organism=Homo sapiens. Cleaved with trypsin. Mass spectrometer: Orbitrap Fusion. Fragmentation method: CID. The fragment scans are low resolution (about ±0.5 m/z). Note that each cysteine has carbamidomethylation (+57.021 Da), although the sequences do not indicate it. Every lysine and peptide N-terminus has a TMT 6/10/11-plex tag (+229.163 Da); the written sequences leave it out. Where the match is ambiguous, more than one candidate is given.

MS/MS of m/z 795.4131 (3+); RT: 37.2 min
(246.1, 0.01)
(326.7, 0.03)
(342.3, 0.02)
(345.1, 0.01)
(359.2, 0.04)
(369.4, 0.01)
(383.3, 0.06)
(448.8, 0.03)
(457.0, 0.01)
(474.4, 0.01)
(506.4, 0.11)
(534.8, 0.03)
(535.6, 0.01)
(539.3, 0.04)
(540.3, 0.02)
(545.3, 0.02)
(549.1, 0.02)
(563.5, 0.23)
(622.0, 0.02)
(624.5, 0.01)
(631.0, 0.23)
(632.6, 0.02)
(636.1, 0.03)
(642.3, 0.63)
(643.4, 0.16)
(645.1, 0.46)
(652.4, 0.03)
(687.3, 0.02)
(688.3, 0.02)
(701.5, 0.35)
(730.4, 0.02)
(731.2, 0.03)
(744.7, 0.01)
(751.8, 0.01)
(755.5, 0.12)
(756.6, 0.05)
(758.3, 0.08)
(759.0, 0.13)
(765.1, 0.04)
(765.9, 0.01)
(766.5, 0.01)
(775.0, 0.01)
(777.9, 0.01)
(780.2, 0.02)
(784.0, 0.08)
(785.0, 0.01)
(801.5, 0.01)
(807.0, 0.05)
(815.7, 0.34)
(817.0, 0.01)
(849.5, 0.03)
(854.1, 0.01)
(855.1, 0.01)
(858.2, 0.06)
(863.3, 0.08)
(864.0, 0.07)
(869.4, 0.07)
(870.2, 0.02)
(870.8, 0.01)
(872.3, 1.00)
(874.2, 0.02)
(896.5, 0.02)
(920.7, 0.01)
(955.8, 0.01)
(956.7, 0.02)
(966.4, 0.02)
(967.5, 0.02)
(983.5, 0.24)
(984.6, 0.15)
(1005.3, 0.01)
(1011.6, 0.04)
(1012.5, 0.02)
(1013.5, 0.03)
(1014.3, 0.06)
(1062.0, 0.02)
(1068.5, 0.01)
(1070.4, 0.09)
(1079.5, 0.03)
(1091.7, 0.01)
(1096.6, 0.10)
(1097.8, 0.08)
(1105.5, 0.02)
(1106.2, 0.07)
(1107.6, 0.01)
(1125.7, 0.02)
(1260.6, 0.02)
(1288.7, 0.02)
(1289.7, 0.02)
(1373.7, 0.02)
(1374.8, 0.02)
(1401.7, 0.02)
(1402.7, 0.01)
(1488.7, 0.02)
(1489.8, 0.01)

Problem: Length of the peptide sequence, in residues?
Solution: 20 residues.

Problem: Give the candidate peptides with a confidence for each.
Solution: DGHLLMDGGYINNLPADIAR [confident]

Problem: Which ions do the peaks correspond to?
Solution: 326.7 -> b(4)++, 359.2 -> y(3), 383.3 -> b(5)++, 448.8 -> b(6)++, 506.4 -> b(7)++, 534.8 -> b(8)++, 539.3 -> b(3), 540.3 -> b(3) isotope, 563.5 -> b(9)++, 642.3 -> y(6), 643.4 -> y(6) isotope, 645.1 -> b(10)++, 652.4 -> b(4), 687.3 -> y(13)++, 701.5 -> b(11)++, 755.5 -> y(7), 756.6 -> y(7) isotope, 758.3 -> b(12)++, 815.7 -> b(13)++, 869.4 -> y(8), 872.3 -> b(14)++, 966.4 -> y(9)-NH3, 967.5 -> y(9)-NH3 isotope, 983.5 -> y(9), 984.6 -> y(9) isotope, 1011.6 -> b(7), 1012.5 -> b(7) isotope, 1013.5 -> b(17)++, 1070.4 -> b(18)++, 1096.6 -> y(10), 1097.8 -> y(10) isotope, 1105.5 -> b(19)++, 1125.7 -> b(9), 1288.7 -> b(10), 1289.7 -> b(10) isotope, 1373.7 -> y(13), 1374.8 -> y(13) isotope, 1401.7 -> b(11), 1402.7 -> b(11) isotope, 1488.7 -> y(14), 1489.8 -> y(14) isotope

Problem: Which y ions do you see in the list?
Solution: y3, y6, y7, y8, y9, y10, y13 and y14.

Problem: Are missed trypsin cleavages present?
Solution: No.

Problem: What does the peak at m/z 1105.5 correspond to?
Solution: Ion: b(19)++. m/z: 1105.5. Corresponds to the first 19 residues (DGHLLMDGGYINNLPADIA), charge 2+.

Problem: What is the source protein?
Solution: Patatin-like phospholipase domain-containing protein 6 (PNPLA6, Q8IY17), residues 1128 to 1147.